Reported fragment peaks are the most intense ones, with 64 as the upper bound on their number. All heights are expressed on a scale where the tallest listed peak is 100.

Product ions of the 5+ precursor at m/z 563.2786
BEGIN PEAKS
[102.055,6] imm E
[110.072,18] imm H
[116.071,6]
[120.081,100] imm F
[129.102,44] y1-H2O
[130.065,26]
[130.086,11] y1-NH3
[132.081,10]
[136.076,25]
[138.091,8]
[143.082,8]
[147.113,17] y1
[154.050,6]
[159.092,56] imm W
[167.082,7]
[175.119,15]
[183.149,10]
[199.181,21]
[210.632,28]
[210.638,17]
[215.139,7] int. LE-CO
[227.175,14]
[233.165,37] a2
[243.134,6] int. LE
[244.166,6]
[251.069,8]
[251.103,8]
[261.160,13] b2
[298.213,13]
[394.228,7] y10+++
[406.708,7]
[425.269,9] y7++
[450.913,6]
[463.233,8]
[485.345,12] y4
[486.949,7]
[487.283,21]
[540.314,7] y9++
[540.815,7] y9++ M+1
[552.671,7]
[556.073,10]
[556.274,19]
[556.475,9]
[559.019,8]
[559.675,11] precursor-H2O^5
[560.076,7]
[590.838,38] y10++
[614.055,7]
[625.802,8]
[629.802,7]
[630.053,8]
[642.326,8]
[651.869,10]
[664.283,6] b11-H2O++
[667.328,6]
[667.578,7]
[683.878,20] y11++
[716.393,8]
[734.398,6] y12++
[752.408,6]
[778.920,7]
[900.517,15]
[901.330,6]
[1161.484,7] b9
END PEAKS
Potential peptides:
1) FLEQFDHEDPSTWTTEHNIPLKK - 90%
Modifications: none | Calculated monoisotopic mass: 2811.3504 Da | Error: +2.2 ppm | Intensity explained: 50%

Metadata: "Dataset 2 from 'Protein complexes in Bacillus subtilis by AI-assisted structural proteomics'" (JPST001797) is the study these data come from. Sample from Bacillus subtilis subsp. subtilis str. 168. Conditions of this sample: strain: 168; material: cell debris (insoluble fraction); treatment: in-cell crosslinking with DSSO; fraction: SCX 14. The enzyme used for digestion was trypsin. Acquisition was done on Q Exactive HF.